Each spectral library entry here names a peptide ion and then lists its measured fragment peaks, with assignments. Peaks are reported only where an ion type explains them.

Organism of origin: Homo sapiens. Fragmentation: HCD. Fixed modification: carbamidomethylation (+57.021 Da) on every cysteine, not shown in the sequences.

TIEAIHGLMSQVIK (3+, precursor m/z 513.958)
peak(110.071, 0.200) [imm H]
peak(129.102, 0.079) [y1-H2O]
peak(130.086, 0.045) [y1-NH3]
peak(147.113, 0.098) [y1]
peak(173.092, 0.022) [internal EA-CO]
peak(187.144, 1.000) [a2]
peak(195.088, 0.017) [internal HG]
peak(197.128, 0.019) [b2-H2O]
peak(201.087, 0.055) [internal EA]
peak(215.139, 0.135) [b2]
peak(243.133, 0.017) [internal IE]
peak(251.150, 0.023) [internal IH]
peak(260.197, 0.063) [y2]
peak(314.171, 0.027) [internal IEA]
peak(451.229, 0.042) [internal EAIH]
peak(506.784, 0.174) [y9^2+]
peak(563.326, 0.025) [y10^2+]
peak(574.361, 0.024) [y5]
peak(598.843, 0.027) [y11^2+]
peak(654.367, 0.065) [y12-H2O^2+]
peak(663.366, 0.124) [y12^2+]
peak(705.398, 0.025) [y6]
peak(719.904, 0.017) [y13^2+]
peak(818.476, 0.028) [y7]
peak(875.500, 0.125) [y8]
peak(1012.561, 0.047) [y9]
Confidence: 0.99

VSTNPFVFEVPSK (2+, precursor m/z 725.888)
peak(120.081, 0.431) [imm F]
peak(129.103, 0.236) [y1-H2O]
peak(130.087, 0.063) [y1-NH3]
peak(147.113, 0.198) [y1]
peak(159.113, 0.119) [a2]
peak(169.097, 0.071) [b2-H2O]
peak(187.108, 0.204) [b2]
peak(234.146, 0.122) [y2]
peak(270.145, 0.295) [b3-H2O]
peak(303.131, 0.063) [internal STN]
peak(331.198, 0.920) [y3]
peak(344.197, 0.158) [internal PFV]
peak(384.188, 0.067) [b4-H2O]
peak(402.200, 0.062) [b4]
peak(430.265, 0.179) [y4]
peak(525.289, 0.456) [y9^2+]
peak(559.305, 0.124) [y5]
peak(620.307, 0.244) [internal PFVFE]
peak(629.294, 0.060) [b6-NH3]
peak(706.378, 0.553) [y6]
peak(719.376, 0.324) [internal PFVFEV]
peak(805.445, 0.281) [y7]
peak(952.510, 0.225) [y8]
peak(1049.567, 1.000) [y9]
peak(1163.609, 0.120) [y10]
peak(1164.607, 0.149) [y10 13C]
Confidence: 0.90